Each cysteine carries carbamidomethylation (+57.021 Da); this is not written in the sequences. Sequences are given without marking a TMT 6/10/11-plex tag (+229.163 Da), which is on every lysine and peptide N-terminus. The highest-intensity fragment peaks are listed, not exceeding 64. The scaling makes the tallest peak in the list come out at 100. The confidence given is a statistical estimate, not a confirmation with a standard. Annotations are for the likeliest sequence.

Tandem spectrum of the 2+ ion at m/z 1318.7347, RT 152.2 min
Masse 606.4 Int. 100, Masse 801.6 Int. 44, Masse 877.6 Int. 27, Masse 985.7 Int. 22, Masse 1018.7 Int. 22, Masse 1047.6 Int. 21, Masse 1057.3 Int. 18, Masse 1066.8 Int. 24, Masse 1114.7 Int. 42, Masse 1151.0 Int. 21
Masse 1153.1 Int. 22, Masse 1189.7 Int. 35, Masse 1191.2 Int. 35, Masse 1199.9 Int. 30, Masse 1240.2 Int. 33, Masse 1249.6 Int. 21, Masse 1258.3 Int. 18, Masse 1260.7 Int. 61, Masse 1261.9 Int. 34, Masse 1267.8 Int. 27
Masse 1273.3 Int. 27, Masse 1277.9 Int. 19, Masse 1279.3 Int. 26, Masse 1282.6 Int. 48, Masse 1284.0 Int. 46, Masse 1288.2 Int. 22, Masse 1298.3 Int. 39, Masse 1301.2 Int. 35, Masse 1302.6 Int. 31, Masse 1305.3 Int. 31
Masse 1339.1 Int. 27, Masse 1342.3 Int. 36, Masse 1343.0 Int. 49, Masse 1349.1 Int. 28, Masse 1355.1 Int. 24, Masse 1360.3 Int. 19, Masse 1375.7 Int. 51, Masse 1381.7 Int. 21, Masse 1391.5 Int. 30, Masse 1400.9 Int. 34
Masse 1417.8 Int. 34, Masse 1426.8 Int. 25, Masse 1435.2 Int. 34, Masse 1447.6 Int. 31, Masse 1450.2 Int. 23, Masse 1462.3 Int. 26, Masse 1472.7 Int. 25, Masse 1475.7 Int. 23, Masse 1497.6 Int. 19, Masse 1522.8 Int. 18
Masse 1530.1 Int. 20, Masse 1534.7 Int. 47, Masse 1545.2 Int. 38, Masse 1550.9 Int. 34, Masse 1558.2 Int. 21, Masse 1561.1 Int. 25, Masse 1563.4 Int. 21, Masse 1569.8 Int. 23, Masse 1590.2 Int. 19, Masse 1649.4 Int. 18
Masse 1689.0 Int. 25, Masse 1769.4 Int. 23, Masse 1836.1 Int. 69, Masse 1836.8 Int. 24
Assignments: y5 at 606.4; y8 +GVD at 877.6; y11 +LQA at 1189.7; y12 +W at 1375.7; y13 +F at 1522.8; y16 +ALE at 1836.1; b3 +VKD at 801.6; b5 +AL at 985.7; b6 +E at 1114.7; b9 +FWL at 1561.1; b10 +Q at 1689.0
Candidates:
- VKDALEFWLQAGVDGFQVR (confident, 99%)
Elemental formula: C117[13C]8H192N28[15N]2O32
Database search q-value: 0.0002
Residues whose order the peaks leave open: V1-D3, A4-L5, G12-D14, G15-R19

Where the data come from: Species: Homo sapiens. Reduction with DTT, chloroacetamide alkylation, trypsin digestion, C18 desalting, TMT10plex labeling, pooled, high-pH reversed-phase fractionation into 8 fractions; nano-LC C18 50 cm, Orbitrap Fusion, multinotch SPS-MS3 quantitation. Enzyme used for proteolysis: trypsin. Spectra from Orbitrap Fusion, fragmentation method CID. The fragment scans are low resolution (about ±0.5 m/z).